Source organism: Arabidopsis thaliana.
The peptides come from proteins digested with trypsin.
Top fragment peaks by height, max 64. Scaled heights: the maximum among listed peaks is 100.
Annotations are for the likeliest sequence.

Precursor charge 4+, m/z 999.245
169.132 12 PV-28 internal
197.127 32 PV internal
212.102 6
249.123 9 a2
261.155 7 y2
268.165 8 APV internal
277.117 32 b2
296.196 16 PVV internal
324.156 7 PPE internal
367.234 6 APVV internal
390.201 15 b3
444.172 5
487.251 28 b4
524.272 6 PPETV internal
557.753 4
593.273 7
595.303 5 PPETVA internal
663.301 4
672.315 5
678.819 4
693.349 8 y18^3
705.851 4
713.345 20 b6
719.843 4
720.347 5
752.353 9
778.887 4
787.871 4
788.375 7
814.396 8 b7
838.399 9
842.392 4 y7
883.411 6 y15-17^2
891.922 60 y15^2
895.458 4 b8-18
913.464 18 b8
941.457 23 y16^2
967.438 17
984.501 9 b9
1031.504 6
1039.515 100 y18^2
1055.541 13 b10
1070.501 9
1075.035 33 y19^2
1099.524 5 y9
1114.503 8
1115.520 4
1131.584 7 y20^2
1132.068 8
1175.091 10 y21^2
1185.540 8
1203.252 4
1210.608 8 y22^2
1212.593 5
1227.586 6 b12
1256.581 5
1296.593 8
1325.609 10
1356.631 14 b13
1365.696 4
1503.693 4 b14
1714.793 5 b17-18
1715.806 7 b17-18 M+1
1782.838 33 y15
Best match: FELPPETVAAGDEFAASLAPVVPESEQLKEEPEPENK (firm)
Elemental formula: C178H273N41O63; Monoisotopic mass: 3992.9419 Da; Matched intensity: 77%; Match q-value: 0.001; Taxon: Arabidopsis thaliana; Observed mass: 3992.951 Da